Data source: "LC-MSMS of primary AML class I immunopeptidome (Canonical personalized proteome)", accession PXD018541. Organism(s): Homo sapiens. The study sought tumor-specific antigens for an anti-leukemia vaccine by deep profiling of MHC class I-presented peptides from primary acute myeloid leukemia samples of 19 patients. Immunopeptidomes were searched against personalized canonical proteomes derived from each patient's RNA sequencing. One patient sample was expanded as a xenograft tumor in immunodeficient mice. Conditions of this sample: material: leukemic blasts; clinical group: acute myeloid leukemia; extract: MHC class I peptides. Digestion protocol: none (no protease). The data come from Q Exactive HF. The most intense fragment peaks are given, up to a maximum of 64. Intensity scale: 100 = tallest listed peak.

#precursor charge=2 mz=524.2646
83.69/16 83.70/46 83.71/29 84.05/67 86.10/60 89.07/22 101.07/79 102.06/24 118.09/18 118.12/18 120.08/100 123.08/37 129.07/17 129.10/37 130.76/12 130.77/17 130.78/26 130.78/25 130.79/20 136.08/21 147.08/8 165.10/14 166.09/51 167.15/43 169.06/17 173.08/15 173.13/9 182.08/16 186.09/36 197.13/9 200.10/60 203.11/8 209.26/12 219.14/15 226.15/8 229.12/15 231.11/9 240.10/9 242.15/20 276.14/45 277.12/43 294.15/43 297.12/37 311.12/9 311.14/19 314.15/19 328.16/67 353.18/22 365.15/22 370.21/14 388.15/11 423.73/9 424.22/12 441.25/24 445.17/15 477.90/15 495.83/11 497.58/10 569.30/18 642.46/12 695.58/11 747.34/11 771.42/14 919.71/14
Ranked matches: {"AQQLQGQQF": 0.99}
Calculated mass: 1046.5145 Da | Precursor mass error: +0.1 ppm | Intensity explained: 45% | Protein: Zyxin (ZYX, Q15942) | Species: Homo sapiens
Annotated peaks: 166.09 = y1, 294.15 = y2, 200.10 = b2, 328.16 = b3, 441.25 = b4, 569.30 = b5, 276.14 = y2-H2O, 277.12 = y2-NH3, 311.14 = b3-NH3, 424.22 = b4-NH3, 314.15 = internal QGQ, 370.21 = internal QQL, 84.05 = Imm-Q-NH3, 86.10 = Imm-L/I, 101.07 = Imm-Q, 120.08 = Imm-F